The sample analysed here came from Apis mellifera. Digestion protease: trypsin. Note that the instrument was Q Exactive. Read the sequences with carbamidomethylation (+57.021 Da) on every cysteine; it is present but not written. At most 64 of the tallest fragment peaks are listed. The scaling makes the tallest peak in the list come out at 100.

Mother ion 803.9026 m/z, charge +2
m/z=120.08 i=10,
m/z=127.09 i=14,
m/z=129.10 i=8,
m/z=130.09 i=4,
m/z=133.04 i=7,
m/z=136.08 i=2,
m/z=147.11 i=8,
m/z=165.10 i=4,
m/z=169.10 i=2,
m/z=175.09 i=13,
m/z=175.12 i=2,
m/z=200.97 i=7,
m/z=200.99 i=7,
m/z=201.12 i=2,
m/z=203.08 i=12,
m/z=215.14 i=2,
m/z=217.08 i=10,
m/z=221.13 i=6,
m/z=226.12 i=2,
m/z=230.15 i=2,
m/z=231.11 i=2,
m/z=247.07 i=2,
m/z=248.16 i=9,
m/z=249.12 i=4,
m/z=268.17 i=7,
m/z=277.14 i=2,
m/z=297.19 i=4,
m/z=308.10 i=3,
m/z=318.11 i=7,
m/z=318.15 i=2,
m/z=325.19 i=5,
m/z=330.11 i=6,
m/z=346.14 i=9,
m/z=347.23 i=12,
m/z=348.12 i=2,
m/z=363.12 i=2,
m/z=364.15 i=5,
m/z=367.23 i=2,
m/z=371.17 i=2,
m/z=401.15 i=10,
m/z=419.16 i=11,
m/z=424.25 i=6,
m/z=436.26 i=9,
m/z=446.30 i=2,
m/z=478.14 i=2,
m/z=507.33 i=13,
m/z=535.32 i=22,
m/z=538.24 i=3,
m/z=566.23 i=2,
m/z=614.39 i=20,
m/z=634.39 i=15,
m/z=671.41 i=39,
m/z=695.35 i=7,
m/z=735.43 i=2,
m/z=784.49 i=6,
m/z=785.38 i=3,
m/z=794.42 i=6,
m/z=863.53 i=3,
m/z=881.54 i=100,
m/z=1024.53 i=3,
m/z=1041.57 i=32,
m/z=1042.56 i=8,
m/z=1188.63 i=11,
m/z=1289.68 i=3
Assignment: AMDTFCPLGPAVVTK
Probability: 99%
Alternative assignments: none found
Mods: only the fixed ones | Elemental formula: C71H115N17O21S2 | Monoisotopic mass: 1605.7895 Da | Mass error: +0.7 ppm | Matched intensity: 79% | Bond coverage: 12 of 14 | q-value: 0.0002 | Neutral mass: 1605.791 Da | Order taken from the database: A1-M2, P10-A11
Fragment assignments:
m/z=120.08 i=10 label=imm. F,
m/z=127.09 i=14 label=unknown,
m/z=129.10 i=8 label=y1-18,
m/z=130.09 i=4 label=y1-17,
m/z=133.04 i=7 label=imm. C(cam),
m/z=136.08 i=2 label=unknown,
m/z=147.11 i=8 label=y1,
m/z=165.10 i=4 label=unknown,
m/z=169.10 i=2 label=internal-PA,
m/z=175.09 i=13 label=a2,
m/z=175.12 i=2 label=unknown,
m/z=200.97 i=7 label=unknown,
m/z=200.99 i=7 label=unknown,
m/z=201.12 i=2 label=internal-VT,
m/z=203.08 i=12 label=b2,
m/z=215.14 i=2 label=unknown,
m/z=217.08 i=10 label=internal-DT,
m/z=221.13 i=6 label=internal-TF-28,
m/z=226.12 i=2 label=internal-GPA,
m/z=230.15 i=2 label=y2-18,
m/z=231.11 i=2 label=internal-TF-18,
m/z=247.07 i=2 label=internal-MD,
m/z=248.16 i=9 label=y2,
m/z=249.12 i=4 label=internal-TF,
m/z=268.17 i=7 label=internal-PLG,
m/z=277.14 i=2 label=unknown,
m/z=297.19 i=4 label=unknown,
m/z=308.10 i=3 label=internal-FC,
m/z=318.11 i=7 label=b3,
m/z=318.15 i=2 label=unknown,
m/z=325.19 i=5 label=internal-GPAV,
m/z=330.11 i=6 label=internal-MDT-18,
m/z=346.14 i=9 label=internal-DTF-18,
m/z=347.23 i=12 label=y3,
m/z=348.12 i=2 label=internal-MDT,
m/z=363.12 i=2 label=unknown,
m/z=364.15 i=5 label=internal-DTF,
m/z=367.23 i=2 label=internal-PAVV,
m/z=371.17 i=2 label=unknown,
m/z=401.15 i=10 label=b4-18,
m/z=419.16 i=11 label=b4,
m/z=424.25 i=6 label=unknown,
m/z=436.26 i=9 label=internal-PLGPA,
m/z=446.30 i=2 label=y4,
m/z=478.14 i=2 label=unknown,
m/z=507.33 i=13 label=unknown,
m/z=535.32 i=22 label=internal-PLGPAV,
m/z=538.24 i=3 label=a5,
m/z=566.23 i=2 label=b5,
m/z=614.39 i=20 label=y6,
m/z=634.39 i=15 label=unknown,
m/z=671.41 i=39 label=y7,
m/z=695.35 i=7 label=unknown,
m/z=735.43 i=2 label=unknown,
m/z=784.49 i=6 label=y8,
m/z=785.38 i=3 label=unknown,
m/z=794.42 i=6 label=unknown,
m/z=863.53 i=3 label=y9-18,
m/z=881.54 i=100 label=y9,
m/z=1024.53 i=3 label=y10-17,
m/z=1041.57 i=32 label=y10,
m/z=1042.56 i=8 label=unknown,
m/z=1188.63 i=11 label=y11,
m/z=1289.68 i=3 label=y12